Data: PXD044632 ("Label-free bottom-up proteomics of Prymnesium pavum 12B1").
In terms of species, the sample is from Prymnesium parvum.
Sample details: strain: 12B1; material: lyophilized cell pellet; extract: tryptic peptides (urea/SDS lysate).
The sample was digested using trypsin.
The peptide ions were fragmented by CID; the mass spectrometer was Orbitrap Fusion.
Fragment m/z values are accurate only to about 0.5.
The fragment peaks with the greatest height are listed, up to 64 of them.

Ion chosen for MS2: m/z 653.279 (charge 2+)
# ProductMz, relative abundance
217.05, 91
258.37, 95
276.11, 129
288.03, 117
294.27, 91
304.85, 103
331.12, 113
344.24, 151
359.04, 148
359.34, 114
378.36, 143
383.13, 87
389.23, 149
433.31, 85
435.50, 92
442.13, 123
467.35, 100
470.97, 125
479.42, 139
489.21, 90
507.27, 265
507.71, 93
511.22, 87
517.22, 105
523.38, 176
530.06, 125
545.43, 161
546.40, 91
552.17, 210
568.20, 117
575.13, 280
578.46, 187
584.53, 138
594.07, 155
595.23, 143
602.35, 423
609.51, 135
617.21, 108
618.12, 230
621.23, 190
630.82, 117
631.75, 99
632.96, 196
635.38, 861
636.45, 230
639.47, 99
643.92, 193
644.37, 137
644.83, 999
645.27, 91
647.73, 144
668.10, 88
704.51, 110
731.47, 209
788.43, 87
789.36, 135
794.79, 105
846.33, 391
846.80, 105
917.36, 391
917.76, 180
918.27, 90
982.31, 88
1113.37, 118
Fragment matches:
ion	m/z
y2	288.03
y3	359.34
b4	389.23
b5-18	442.13
y5	545.43
b6	575.13
y6	602.35
precursor-18(2+)	644.37
y7	731.47
y8	846.33
y9	917.36
b12-18	1113.37
Rank 1: SDGEADEGGEALR (prob. 0.99)
Modifications: none
Chemical formula: C50H80N16O25
Calculated mass: 1304.5481 Da
Bond coverage: 7 of 12
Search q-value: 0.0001
Protein match: Nuclear pore complex protein (AB1Y20_006287, A0AB34J2A9)
Position in protein: 207-219
Taxon: Prymnesium parvum